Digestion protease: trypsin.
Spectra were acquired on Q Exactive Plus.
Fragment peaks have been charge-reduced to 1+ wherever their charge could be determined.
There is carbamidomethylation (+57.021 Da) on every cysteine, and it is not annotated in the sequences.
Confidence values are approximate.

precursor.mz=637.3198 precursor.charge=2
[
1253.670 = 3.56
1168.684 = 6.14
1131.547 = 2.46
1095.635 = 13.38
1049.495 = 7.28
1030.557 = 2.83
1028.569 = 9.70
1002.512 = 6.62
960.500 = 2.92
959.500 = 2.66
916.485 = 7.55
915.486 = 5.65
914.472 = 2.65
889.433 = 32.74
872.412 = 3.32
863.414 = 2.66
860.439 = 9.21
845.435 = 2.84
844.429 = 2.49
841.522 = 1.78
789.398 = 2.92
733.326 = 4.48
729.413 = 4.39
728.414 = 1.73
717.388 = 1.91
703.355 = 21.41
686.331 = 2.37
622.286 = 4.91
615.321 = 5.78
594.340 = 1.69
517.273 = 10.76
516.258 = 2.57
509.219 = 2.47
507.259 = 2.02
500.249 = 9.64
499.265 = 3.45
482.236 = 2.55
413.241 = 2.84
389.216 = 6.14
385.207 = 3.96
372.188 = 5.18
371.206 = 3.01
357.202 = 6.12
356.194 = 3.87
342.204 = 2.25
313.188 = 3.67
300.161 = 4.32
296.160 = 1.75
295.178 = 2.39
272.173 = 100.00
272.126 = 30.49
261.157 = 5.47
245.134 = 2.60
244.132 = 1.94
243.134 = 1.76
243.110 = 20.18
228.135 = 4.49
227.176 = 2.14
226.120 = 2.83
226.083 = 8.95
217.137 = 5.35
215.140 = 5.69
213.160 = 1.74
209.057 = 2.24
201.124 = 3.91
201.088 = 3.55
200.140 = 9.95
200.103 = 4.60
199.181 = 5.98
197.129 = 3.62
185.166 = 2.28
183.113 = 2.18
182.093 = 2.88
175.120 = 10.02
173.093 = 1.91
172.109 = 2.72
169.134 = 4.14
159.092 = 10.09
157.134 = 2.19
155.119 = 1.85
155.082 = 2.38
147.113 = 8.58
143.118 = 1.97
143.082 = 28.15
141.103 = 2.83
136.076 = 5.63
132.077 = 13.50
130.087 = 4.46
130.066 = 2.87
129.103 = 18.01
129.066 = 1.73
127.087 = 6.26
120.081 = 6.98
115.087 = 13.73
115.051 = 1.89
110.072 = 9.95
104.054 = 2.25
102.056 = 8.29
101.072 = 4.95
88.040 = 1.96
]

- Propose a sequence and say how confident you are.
  AAEIWWQQNK [very strong, 99%]

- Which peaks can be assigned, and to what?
  147.113 (y1 +K) | 261.157 (y2 +N) | 389.216 (y3 +Q) | 517.273 (y4 +Q) | 703.355 (y5 +W) | 889.433 (y6 +W) | 1002.512 (y7 +I) | 1131.547 (y8 +E) | 143.082 (b2 +AA) | 272.126 (b3 +E) | 385.207 (b4 +I) | 129.103 (y1-H2O) | 130.087 (y1-NH3) | 371.206 (y3-H2O) | 372.188 (y3-NH3) | 499.265 (y4-H2O) | 500.249 (y4-NH3) | 686.331 (y5-NH3) | 872.412 (y6-NH3) | 115.087 (a2) | 244.132 (a3) | 101.072 (immonium Q) | 102.056 (immonium E) | 159.092 (immonium W)

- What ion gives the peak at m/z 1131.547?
  Assignment for m/z 1131.547: y8, i.e. the last 8 residues (EIWWQQNK), charge 1+.